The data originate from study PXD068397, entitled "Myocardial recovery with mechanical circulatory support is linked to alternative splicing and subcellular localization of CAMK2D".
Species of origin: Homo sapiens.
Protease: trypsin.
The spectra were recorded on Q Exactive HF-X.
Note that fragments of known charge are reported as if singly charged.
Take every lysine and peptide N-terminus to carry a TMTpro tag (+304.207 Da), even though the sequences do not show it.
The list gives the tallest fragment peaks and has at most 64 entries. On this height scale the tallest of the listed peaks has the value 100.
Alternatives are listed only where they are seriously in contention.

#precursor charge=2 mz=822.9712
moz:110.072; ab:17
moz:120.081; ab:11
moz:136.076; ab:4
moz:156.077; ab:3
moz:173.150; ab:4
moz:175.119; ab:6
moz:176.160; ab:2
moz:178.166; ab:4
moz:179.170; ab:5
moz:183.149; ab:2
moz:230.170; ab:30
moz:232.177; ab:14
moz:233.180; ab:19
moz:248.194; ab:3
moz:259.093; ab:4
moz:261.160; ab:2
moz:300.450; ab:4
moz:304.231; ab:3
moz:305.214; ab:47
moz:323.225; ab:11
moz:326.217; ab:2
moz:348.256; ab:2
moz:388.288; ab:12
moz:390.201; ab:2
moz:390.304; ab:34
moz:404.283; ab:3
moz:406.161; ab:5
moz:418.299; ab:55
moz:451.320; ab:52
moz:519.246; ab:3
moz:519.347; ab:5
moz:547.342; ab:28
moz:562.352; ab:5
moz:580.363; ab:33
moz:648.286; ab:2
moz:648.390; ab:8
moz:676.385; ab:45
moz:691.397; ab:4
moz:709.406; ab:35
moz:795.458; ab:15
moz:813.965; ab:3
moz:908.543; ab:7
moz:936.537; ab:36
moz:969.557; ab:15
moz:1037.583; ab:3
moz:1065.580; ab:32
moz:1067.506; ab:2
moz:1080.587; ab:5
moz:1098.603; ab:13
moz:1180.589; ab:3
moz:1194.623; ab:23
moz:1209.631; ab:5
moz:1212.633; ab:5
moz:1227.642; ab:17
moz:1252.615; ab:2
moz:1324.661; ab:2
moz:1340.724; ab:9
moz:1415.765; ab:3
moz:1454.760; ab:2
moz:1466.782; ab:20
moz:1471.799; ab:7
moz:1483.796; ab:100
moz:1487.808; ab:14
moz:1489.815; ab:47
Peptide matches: {"IEEFLEEK": 0.99}
PTMs: only the fixed ones | Molecular formula: C63[13C]14H123N11[15N]4O23 | Calculated mass: 1643.9267 Da | Precursor mass error: +0.7 ppm | Explained intensity: 58% | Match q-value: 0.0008 | Protein: Chloride intracellular channel protein 6 (CLIC6, Q96NY7) | Protein positions: 543-550 | Protein's organism: Homo sapiens | Observed mass: 1643.928 Da
Annotated peaks: immonium F = 120.081; int EE = 259.093; int FL = 261.160; tag ion = 305.214; int EFL = 390.201; a1 = 390.304; int EEF = 406.161; b1 = 418.299; y1 = 451.320; int EEFL = 519.246; a2 = 519.347; b2 = 547.342; y2-H2O = 562.352; y2 = 580.363; a3 = 648.390; b3 = 676.385; y3-H2O = 691.397; y3 = 709.406; prec-H2O++ = 813.965; a5 = 908.543; b5 = 936.537; y5 = 969.557; a6 = 1037.583; b6 = 1065.580; y6-H2O = 1080.587; y6 = 1098.603; b7 = 1194.623; y7-H2O = 1209.631; y7 = 1227.642